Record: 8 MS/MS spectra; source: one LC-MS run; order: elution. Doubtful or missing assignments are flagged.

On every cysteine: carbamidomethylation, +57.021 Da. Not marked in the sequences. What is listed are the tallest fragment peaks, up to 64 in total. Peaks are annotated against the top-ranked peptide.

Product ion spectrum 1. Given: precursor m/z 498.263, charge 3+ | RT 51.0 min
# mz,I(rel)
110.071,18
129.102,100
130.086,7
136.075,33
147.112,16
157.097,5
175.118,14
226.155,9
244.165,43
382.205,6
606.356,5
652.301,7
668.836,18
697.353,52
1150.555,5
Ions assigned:
a2	129.102
y1-NH3	130.086
imm Y	136.075
y1	147.112
b2	157.097
a3	226.155
y2	244.165
y5	606.356
y12²⁺	697.353
Best hit: VGPRPGYCAYKPK (0.90)
Elemental formula: C68H105N19O17S | Bond coverage: 5 of 12 | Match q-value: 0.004 | Order not fixed by the main ion series: P3-C8, A9-K11

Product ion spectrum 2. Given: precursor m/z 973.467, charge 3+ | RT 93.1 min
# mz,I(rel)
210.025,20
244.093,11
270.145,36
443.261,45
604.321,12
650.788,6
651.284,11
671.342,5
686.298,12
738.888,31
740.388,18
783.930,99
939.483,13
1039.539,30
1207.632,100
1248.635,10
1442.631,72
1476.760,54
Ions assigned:
b2	244.093
int PAT	270.145
y4	443.261
y12²⁺	604.321
b12²⁺	650.788
b13²⁺	686.298
y15²⁺	738.888
y7	740.388
y10	1039.539
y12	1207.632
b14	1442.631
y15	1476.760
Best hit: DQAEAEQKAAEEAAPATPAPTTPAEPAKQ (0.90)
Elemental formula: C123H196N34O48 | Bond coverage: 8 of 28 | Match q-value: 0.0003 | Order not fixed by the main ion series: D1-Q2, A3-E12, P15-T17, P18-A19, P20-T22, P23-E25, P26-Q29

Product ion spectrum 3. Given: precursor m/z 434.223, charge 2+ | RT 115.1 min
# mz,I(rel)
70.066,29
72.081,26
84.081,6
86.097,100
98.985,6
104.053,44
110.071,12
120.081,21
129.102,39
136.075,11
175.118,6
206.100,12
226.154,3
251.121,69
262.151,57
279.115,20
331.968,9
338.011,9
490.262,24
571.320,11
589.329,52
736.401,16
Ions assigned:
imm V	72.081
imm L/I	86.097
imm M	104.053
imm F	120.081
y1	175.118
a2	251.121
y2	262.151
b2	279.115
y4	490.262
y5-H2O	571.320
y5	589.329
y6	736.401
Best hit: MFVLDSR (0.99)
Elemental formula: C38H62N10O11S | Bond coverage: 5 of 6 | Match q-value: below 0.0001 | Order not fixed by the main ion series: L4-D5

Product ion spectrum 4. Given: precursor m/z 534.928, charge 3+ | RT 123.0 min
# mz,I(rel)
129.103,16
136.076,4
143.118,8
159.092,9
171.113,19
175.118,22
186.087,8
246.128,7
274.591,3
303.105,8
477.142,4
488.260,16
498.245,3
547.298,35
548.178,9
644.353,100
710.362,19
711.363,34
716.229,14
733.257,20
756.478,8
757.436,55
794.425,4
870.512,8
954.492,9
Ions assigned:
y1-H2O	129.103
int LG-CO	143.118
int LG	171.113
int NA	186.087
b4	477.142
y4	488.260
b5	548.178
y6	644.353
b7-NH3	716.229
b7	733.257
y7	757.436
Best hit: CSDNAGQLLGVGHFK (0.90)
Elemental formula: C68H107N21O22S | Bond coverage: 6 of 14 | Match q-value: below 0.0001 | Order not fixed by the main ion series: C1-N4, G6-Q7, G10-V11, G12-K15

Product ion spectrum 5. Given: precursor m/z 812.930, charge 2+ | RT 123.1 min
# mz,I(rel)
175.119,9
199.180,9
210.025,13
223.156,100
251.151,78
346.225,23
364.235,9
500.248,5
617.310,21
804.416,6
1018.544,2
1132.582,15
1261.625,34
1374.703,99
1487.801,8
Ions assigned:
y1	175.119
a2	223.156
b2	251.151
b3-H2O	346.225
b3	364.235
parent-NH3²⁺	804.416
y9	1018.544
y10	1132.582
y11	1261.625
y12	1374.703
y13	1487.801
Best hit: HIIENSMLNGEVIR (0.90)
Elemental formula: C69H117N21O22S | Bond coverage: 6 of 13 | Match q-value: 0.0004 | Order not fixed by the main ion series: S6-I13

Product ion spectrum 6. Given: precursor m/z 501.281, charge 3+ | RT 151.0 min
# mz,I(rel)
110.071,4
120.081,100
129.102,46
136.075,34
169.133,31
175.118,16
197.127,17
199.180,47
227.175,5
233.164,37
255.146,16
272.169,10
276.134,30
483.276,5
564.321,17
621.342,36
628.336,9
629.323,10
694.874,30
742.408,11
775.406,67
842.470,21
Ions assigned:
imm F	120.081
y1	175.118
a2	233.164
y2-NH3	255.146
y2	272.169
y10²⁺	564.321
y11²⁺	621.342
y5	629.323
y12²⁺	694.874
y6	742.408
Best hit: IFNSGLKLDELPR (0.95); else LFNSGLKLDELPR (0.05)
Elemental formula: C68H112N18O20 | Bond coverage: 7 of 12 | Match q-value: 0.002 | Order not fixed by the main ion series: S4-K7, D9-L11

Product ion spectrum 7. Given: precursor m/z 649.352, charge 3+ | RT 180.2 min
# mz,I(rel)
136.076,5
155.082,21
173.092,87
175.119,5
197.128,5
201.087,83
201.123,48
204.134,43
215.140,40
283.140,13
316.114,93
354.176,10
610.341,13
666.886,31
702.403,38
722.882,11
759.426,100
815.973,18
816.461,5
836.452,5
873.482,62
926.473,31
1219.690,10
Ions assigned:
imm Y	136.076
a2	173.092
b2	201.087
y2	204.134
b3	316.114
y10²⁺	610.341
y11²⁺	666.886
y12²⁺	702.403
y13²⁺	759.426
y14²⁺	815.973
y15²⁺	873.482
y10	1219.690
Best hit: AEDINALEQIRVNYLGK (0.90)
Elemental formula: C85H140N24O28 | Bond coverage: 7 of 16 | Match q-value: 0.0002 | Order not fixed by the main ion series: A1-E2, E8-L15, G16-K17

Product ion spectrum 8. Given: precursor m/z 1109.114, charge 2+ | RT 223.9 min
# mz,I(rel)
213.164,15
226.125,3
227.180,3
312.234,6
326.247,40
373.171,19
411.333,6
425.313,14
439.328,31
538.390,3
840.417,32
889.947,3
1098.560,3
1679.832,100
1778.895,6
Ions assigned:
b3	326.247
a4	411.333
b4	439.328
b5	538.390
y13²⁺	840.417
y14²⁺	889.947
y8	1098.560
y13	1679.832
y14	1778.895
Best hit: VLILVPENLQHQWLVEMR (0.60); else something unlisted (0.40)

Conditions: organism=Pseudomonas putida KT2440. Conditions of this sample: strain: PaW85 (KT2440 isogenic); material: whole cells; genotype: truA deletion; medium: M9 glucose + casamino acids; time: mid-log phase. Digestion: trypsin. The peptides were measured on LTQ Orbitrap XL.